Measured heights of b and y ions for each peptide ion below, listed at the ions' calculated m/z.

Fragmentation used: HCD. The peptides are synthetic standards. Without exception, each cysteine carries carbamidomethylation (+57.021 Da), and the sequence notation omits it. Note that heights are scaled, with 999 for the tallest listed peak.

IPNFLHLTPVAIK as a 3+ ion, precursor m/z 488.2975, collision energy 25
147.113 -> 40 = y1, 211.144 -> 20 = b2, 260.197 -> 10 = y2, 264.181 -> 10 = y5^2, 331.234 -> 10 = y3,
361.703 -> 40 = b6^2, 418.245 -> 10 = b7^2, 439.777 -> 20 = y8^2, 468.769 -> 30 = b8^2, 472.255 -> 20 = b4,
527.355 -> 80 = y5, 569.853 -> 30 = y10^2, 602.348 -> 20 = b11^2, 626.874 -> 150 = y11^2, 628.403 -> 60 = y6,
675.401 -> 999 = y12^2, 722.398 -> 30 = b6, 741.487 -> 40 = y7, 878.546 -> 30 = y8, 1203.688 -> 10 = b11

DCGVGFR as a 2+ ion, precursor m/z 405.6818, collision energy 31
175.119 -> 150 = y1, 276.065 -> 120 = b2, 322.187 -> 40 = y2, 333.086 -> 70 = b3, 348.168 -> 30 = y6^2,
379.209 -> 500 = y3, 478.277 -> 180 = y4, 535.299 -> 999 = y5, 695.329 -> 20 = y6

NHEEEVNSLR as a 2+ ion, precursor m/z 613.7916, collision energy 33
175.119 -> 140 = y1, 252.109 -> 999 = b2, 288.203 -> 30 = y2, 375.235 -> 50 = y3, 381.152 -> 230 = b3,
489.278 -> 140 = y4, 510.194 -> 60 = b4, 556.770 -> 609 = y9^2, 588.346 -> 180 = y5, 639.237 -> 50 = b5,
717.389 -> 250 = y6, 738.305 -> 30 = b6, 846.432 -> 589 = y7, 852.348 -> 20 = b7, 975.474 -> 969 = y8

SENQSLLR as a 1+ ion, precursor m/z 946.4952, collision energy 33
175.119 -> 999 = y1, 217.082 -> 170 = b2, 288.203 -> 110 = y2, 331.125 -> 180 = b3, 401.287 -> 100 = y3,
459.183 -> 230 = b4, 488.319 -> 120 = y4, 546.215 -> 330 = b5, 616.378 -> 90 = y5, 659.299 -> 150 = b6,
730.421 -> 649 = y6, 772.384 -> 70 = b7

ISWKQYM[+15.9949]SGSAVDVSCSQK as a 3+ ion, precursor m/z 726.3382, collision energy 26
147.113 -> 47 = y1, 201.123 -> 125 = b2, 362.203 -> 16 = y3, 461.719 -> 94 = y8^2, 477.231 -> 47 = b7^2,
520.747 -> 16 = b8^2, 522.234 -> 94 = y4, 540.753 -> 62 = y10^2, 549.258 -> 78 = b9^2, 592.774 -> 125 = b10^2,
609.266 -> 359 = y5, 628.292 -> 140 = b11^2, 643.356 -> 16 = b5, 677.827 -> 78 = b12^2, 708.334 -> 328 = y6,
735.340 -> 172 = b13^2, 806.420 -> 31 = b6, 823.361 -> 999 = y7, 828.390 -> 16 = b15^2, 895.906 -> 31 = y16^2,
922.430 -> 468 = y8, 953.455 -> 94 = b7, 988.946 -> 172 = y17^2, 993.467 -> 203 = y9, 1032.462 -> 203 = y18^2,
1080.499 -> 109 = y10, 1137.521 -> 62 = y11, 1184.541 -> 47 = b10, 1224.552 -> 94 = y12, 1255.578 -> 78 = b11

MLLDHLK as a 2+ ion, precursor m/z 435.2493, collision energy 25
147.113 -> 40 = y1, 245.132 -> 270 = b2, 260.197 -> 40 = y2, 313.187 -> 20 = y5^2, 358.216 -> 10 = b3,
369.729 -> 90 = y6^2, 397.256 -> 120 = y3, 512.283 -> 150 = y4, 610.302 -> 20 = b5, 625.367 -> 999 = y5,
723.386 -> 20 = b6, 738.451 -> 440 = y6

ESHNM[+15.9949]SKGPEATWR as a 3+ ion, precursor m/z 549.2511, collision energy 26
175.119 -> 148 = y1, 354.141 -> 185 = b3, 380.193 -> 481 = y6^2, 408.704 -> 444 = y7^2, 444.187 -> 74 = b8^2,
462.246 -> 185 = y3, 468.184 -> 74 = b4, 472.751 -> 37 = y8^2, 533.283 -> 407 = y4, 589.785 -> 259 = y10^2,
646.806 -> 999 = y11^2, 662.326 -> 259 = y5, 702.251 -> 111 = b6, 715.336 -> 259 = y12^2, 759.378 -> 370 = y6,
816.400 -> 703 = y7, 830.346 -> 148 = b7

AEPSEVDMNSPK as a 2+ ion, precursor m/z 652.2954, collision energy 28
201.087 -> 70 = b2, 244.166 -> 20 = y2, 331.198 -> 10 = y3, 445.241 -> 10 = y4, 552.255 -> 999 = y10^2,
576.281 -> 30 = y5, 691.308 -> 70 = y6, 790.376 -> 70 = y7, 919.419 -> 80 = y8, 1006.451 -> 110 = y9,
1103.504 -> 160 = y10

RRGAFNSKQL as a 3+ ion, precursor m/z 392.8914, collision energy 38
132.102 -> 370 = y1, 157.108 -> 90 = b2^2, 185.619 -> 50 = b3^2, 221.138 -> 90 = b4^2, 260.160 -> 30 = y2,
294.672 -> 230 = b5^2, 295.169 -> 70 = y5^2, 313.210 -> 40 = b2, 351.693 -> 959 = b6^2, 395.209 -> 410 = b7^2,
404.222 -> 300 = y7^2, 441.268 -> 40 = b4, 459.257 -> 999 = b8^2, 523.286 -> 20 = b9^2, 588.336 -> 130 = b5,
589.330 -> 50 = y5, 702.379 -> 220 = b6, 789.411 -> 110 = b7, 807.436 -> 30 = y7

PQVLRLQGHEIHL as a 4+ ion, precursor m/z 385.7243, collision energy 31
132.102 -> 679 = y1, 226.119 -> 410 = b2, 269.161 -> 849 = y2, 297.690 -> 80 = b5^2, 324.677 -> 120 = y5^2,
325.187 -> 170 = b3, 343.870 -> 80 = b9^3, 354.232 -> 30 = b6^2, 382.245 -> 150 = y3, 386.884 -> 70 = b10^3,
405.903 -> 60 = y10^3, 418.261 -> 70 = b7^2, 438.926 -> 280 = y11^3, 446.772 -> 80 = b8^2, 470.265 -> 180 = b12^3,
511.287 -> 190 = y4, 515.301 -> 460 = b9^2, 551.809 -> 160 = y9^2, 579.823 -> 999 = b10^2, 594.372 -> 50 = b5,
608.352 -> 220 = y10^2, 636.365 -> 110 = b11^2, 648.346 -> 160 = y5, 657.886 -> 110 = y11^2, 705.368 -> 90 = y6,
892.536 -> 130 = b8, 1158.638 -> 50 = b10

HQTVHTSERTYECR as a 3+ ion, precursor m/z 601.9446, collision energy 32
175.119 -> 50 = y1, 266.125 -> 210 = b2, 335.150 -> 160 = y2, 442.706 -> 30 = y6^2, 601.267 -> 290 = y9^2,
669.796 -> 150 = y10^2, 670.821 -> 30 = b11^2, 719.331 -> 130 = y11^2, 735.342 -> 60 = b12^2, 769.854 -> 999 = y12^2,
833.884 -> 739 = y13^2

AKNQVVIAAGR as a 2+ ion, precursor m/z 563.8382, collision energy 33
175.119 -> 60 = y1, 200.139 -> 310 = b2, 232.140 -> 50 = y2, 303.178 -> 80 = y3, 314.182 -> 130 = b3,
374.215 -> 230 = y4, 442.241 -> 60 = b4, 487.299 -> 350 = y5, 528.320 -> 170 = y10^2, 541.309 -> 60 = b5,
586.367 -> 849 = y6, 640.378 -> 30 = b6, 685.436 -> 569 = y7, 753.462 -> 20 = b7, 813.494 -> 460 = y8,
927.537 -> 999 = y9

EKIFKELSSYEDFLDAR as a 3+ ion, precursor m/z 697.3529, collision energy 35
175.119 -> 200 = y1, 246.156 -> 999 = y2, 258.145 -> 60 = b2, 311.171 -> 10 = y5^2, 361.183 -> 280 = y3,
371.229 -> 110 = b3, 474.267 -> 180 = y4, 518.297 -> 80 = b4, 621.336 -> 190 = y5, 646.392 -> 10 = b5,
735.362 -> 10 = b12^2, 736.362 -> 240 = y6, 775.435 -> 10 = b6, 786.881 -> 20 = y13^2, 865.405 -> 170 = y7,
975.551 -> 20 = b8, 1028.468 -> 50 = y8, 1062.583 -> 20 = b9, 1115.500 -> 60 = y9, 1202.532 -> 60 = y10,
1225.646 -> 10 = b10, 1315.616 -> 30 = y11, 1444.659 -> 30 = y12